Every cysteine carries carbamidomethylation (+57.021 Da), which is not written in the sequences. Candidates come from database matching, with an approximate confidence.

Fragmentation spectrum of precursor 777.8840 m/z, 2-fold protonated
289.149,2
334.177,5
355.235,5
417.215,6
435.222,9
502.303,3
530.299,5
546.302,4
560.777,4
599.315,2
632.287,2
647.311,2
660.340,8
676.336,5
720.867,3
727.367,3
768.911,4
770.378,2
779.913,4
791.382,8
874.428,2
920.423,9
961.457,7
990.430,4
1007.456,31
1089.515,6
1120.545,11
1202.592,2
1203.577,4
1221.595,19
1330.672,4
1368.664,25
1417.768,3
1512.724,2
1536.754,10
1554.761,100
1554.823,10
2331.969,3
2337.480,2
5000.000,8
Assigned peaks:
334.177: b3
417.215: b4-H2O
435.222: b4
530.299: b5-H2O
546.302: y5
560.777: y10²⁺
660.340: y6
791.382: y7
920.423: y8
990.430: y9-NH3
1007.456: y9
1120.545: y10
1203.577: y11-H2O
1221.595: y11
1368.664: y12
1554.761: precursor
Leading candidate: SVFTLSEMNEGGKR
Confidence in the match: 99%
Calculated mass: 1553.7508 Da
Mass error: +1.7 ppm
Matched intensity: 72%
Bonds covered: 8 of 13
Measured neutral mass: 1553.753 Da
Residues whose order the peaks leave open: S1-V2, E10-R14

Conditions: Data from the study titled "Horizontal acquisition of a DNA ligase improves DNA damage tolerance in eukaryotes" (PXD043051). The sample comes from Adineta vaga. Conditions of this sample: material: whole animal soluble protein extract. Protein digestion was performed with trypsin. Which instrument? timsTOF Pro.